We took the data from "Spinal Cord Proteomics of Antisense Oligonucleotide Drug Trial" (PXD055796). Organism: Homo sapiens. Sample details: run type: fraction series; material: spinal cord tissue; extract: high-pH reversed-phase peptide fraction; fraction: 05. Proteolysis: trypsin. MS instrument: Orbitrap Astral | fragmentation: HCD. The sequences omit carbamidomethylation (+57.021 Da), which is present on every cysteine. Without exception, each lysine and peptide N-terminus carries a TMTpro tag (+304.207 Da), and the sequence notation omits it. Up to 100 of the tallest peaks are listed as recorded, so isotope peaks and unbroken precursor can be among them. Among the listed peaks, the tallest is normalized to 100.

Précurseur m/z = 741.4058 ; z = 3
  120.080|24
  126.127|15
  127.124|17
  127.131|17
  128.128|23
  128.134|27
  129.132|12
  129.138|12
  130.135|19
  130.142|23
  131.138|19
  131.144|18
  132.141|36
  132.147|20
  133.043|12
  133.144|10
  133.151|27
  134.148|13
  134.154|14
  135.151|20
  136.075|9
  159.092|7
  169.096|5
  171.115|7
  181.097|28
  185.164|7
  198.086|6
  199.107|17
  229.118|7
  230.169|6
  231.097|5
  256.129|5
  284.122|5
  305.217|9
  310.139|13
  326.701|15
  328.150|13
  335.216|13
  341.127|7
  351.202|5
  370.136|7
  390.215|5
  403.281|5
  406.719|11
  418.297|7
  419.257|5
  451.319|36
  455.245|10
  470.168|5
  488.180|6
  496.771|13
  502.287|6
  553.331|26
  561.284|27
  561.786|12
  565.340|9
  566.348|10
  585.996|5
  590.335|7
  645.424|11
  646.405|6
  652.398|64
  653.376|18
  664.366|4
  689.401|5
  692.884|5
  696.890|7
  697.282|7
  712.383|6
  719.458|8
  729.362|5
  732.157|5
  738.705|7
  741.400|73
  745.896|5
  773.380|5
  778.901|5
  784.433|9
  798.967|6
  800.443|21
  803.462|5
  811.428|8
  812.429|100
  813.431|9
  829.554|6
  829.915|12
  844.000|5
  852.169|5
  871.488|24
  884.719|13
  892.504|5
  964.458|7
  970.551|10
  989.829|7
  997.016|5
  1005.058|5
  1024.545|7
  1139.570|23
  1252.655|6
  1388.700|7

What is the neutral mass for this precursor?
That works out to 2221.196 Da: (m/z − 1.00728) × 3.

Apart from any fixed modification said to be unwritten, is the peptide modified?
No, nothing to report.

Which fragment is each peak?
451.319 = y1, 566.348 = y2, 653.376 = y3, 800.443 = y4, 871.488 = y5, 970.551 = y6, 553.331 = b2, 652.398 = b3, 812.429 = b4, 1139.570 = b7, 1252.655 = b8, 696.890 = y10-H2O(2+), 784.433 = a4, 741.400 = parent(3+), 310.139 = int(PTE-H2O), 328.150 = int(PTE), 488.180 = int(CPTE), 120.080 = immonium F, 133.043 = immonium C(cam), 126.127 = reporter ion, 127.124 = reporter ion, 127.131 = reporter ion, 128.128 = reporter ion, 128.134 = reporter ion, 129.132 = reporter ion, 129.138 = reporter ion, 130.135 = reporter ion, 130.142 = reporter ion, 131.138 = reporter ion, 131.144 = reporter ion, 132.141 = reporter ion, 132.147 = reporter ion, 133.144 = reporter ion, 133.151 = reporter ion, 134.148 = reporter ion, 134.154 = reporter ion, 135.151 = reporter ion, 813.431 = b4 M+1

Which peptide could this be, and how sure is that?
TFVCPTEIVAFSDK [99%]

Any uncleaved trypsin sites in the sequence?
No missed cleavages.

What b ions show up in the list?
b2, b3, b4, b7 and b8.

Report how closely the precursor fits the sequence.
From the calculated m/z, 741.4056, an error of +0.3 ppm follows.

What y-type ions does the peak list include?
y1, y2, y3, y4, y5 and y6.